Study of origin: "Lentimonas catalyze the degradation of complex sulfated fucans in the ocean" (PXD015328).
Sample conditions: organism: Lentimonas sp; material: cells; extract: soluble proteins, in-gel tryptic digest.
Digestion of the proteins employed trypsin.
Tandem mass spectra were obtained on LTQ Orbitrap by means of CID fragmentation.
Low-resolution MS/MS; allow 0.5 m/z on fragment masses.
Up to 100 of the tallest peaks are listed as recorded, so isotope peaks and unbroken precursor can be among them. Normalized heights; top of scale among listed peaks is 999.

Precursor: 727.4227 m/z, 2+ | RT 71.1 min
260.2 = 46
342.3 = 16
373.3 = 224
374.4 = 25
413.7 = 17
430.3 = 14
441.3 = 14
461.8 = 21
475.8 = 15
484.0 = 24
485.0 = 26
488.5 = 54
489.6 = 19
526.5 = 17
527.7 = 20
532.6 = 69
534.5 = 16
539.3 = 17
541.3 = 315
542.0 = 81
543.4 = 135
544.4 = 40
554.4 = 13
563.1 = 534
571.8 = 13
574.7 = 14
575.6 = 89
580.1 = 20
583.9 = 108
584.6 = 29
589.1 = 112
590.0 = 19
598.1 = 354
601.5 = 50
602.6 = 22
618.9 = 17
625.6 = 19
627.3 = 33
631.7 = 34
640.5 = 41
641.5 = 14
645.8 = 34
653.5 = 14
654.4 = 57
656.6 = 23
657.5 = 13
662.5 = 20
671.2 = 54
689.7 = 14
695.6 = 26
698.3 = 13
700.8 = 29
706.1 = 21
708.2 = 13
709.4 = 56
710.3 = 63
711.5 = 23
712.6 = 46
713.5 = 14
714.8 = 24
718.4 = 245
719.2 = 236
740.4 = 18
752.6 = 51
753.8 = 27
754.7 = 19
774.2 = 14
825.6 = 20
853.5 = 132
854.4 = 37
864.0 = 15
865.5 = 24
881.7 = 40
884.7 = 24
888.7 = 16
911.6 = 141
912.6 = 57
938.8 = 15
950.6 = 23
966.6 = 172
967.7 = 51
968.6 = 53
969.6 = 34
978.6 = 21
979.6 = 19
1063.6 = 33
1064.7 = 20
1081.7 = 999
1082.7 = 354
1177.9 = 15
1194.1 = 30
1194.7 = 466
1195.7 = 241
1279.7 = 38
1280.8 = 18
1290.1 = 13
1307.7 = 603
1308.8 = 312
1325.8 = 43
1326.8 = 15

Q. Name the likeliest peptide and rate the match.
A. LSEGRPNVIDLIK (99%)

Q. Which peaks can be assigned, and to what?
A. 260.2 y2, 373.3 y3, 374.4 y3 iso1, 488.5 y4, 489.6 y4 iso1, 541.3 b10^2, 543.4 b5, 544.4 b5 iso1, 563.1 y10^2, 589.1 b11-H2O^2, 598.1 b11^2, 601.5 y5, 602.6 y5 iso1, 718.4 parent-H2O^2, 853.5 b8, 854.4 b8 iso1, 911.6 y8, 912.6 y8 iso1, 966.6 b9, 967.7 b9 iso1, 1063.6 b10-H2O, 1081.7 b10, 1082.7 b10 iso1, 1194.7 b11, 1195.7 b11 iso1, 1279.7 a12, 1307.7 b12, 1308.8 b12 iso1

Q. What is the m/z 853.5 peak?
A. Peak at m/z 853.5, assigned b8: the first 8 residues (LSEGRPNV), charge 1+.

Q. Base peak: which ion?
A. The ion observed at m/z 1081.7 is b10. It represents the first 10 residues (LSEGRPNVID), charge 1+.

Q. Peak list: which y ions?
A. y2, y3, y4, y5, y8 and y10.

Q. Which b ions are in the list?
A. b5, b8, b9, b10, b11 and b12.